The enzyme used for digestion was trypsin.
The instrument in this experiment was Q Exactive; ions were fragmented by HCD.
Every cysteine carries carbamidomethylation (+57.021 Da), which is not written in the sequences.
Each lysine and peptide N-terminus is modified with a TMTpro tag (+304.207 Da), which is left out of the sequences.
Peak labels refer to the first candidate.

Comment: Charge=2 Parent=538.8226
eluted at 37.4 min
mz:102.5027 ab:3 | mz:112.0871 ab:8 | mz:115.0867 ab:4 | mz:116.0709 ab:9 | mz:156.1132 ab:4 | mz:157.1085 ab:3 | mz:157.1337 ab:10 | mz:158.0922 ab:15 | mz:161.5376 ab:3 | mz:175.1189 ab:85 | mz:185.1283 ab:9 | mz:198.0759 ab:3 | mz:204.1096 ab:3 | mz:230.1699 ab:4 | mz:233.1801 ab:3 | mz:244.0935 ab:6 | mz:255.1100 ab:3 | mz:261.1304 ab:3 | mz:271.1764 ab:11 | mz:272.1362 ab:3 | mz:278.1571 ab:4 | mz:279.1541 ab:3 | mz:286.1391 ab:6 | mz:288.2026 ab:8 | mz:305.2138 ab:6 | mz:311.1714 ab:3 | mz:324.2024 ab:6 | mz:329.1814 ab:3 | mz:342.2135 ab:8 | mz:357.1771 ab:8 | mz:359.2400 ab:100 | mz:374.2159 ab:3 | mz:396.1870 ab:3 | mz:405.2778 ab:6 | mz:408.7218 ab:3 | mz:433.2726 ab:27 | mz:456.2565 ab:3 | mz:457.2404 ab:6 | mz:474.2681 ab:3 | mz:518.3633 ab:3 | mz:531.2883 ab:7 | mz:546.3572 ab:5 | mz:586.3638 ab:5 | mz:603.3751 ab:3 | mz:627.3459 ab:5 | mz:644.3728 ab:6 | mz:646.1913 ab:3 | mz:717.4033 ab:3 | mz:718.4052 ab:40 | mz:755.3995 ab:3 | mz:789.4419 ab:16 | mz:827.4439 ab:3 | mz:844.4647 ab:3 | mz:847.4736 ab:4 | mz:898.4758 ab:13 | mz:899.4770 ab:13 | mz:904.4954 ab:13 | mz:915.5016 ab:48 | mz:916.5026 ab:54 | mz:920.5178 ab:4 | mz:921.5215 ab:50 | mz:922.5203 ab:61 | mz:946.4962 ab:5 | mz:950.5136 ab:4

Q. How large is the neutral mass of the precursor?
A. 1075.631 Da, i.e. (m/z − 1.00728) × 2.

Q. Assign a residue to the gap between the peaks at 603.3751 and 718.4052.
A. The peaks are 115.0301 apart, matching aspartate (D) with residue mass 115.0269.

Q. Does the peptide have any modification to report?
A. None.

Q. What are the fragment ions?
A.
y1 175.1189
y2 288.2026
y3 359.2400
y4 474.2681
y5 531.2883
y6 644.3728
b1 433.2726
b2 546.3572
b3 603.3751
b4 718.4052
b5 789.4419
y1-18 157.1085
y1-17 158.0922
y2-17 271.1764
y3-17 342.2135
y4-18 456.2565
y4-17 457.2404
y6-17 627.3459
a1 405.2778
a2 518.3633
internal AL-28 157.1337
internal AL 185.1283
internal GDA 244.0935
internal IGD 286.1391
internal IGDA 357.1771
immonium R-17 112.0871
intact tag 305.2138

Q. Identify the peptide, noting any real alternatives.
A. QIGDALR
Chance of being right: 0.90
Alternatives: QIGDAIR - 0.05
I/L variants: identical fragment masses.

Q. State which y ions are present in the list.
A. y1, y2, y3, y4, y5 and y6.